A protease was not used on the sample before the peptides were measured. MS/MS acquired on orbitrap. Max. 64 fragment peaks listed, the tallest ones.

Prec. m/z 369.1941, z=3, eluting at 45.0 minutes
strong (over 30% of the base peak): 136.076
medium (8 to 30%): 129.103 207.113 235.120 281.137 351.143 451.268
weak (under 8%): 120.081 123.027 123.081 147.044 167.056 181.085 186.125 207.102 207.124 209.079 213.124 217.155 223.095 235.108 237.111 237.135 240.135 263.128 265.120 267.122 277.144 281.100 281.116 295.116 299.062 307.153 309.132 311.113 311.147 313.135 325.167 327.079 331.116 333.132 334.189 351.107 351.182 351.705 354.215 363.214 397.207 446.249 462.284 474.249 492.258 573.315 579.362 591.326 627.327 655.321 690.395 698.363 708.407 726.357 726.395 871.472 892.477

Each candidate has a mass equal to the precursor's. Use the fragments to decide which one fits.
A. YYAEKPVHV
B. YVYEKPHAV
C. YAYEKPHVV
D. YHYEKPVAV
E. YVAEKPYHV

The answer is C, YAYEKPHVV. Ion types: b and y; matched: 5 for A, 0 for B, 7 for C, 0 for D and 0 for E.

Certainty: secure
Assignments:
immonium Y	136.076
a(2)	207.113
internal-PH	235.120
y(4)	451.268
internal-EKPH	492.258
internal-PHV	334.189
y(6)	708.407
y(5)	579.362
b(2)	235.108
y(3)	354.215
y(7)	871.472
internal-KPH	363.214
y(2)	217.155
internal-HV	237.135
y(6)-H2O	690.395
internal-PH-CO	207.124
internal-KPHV	462.284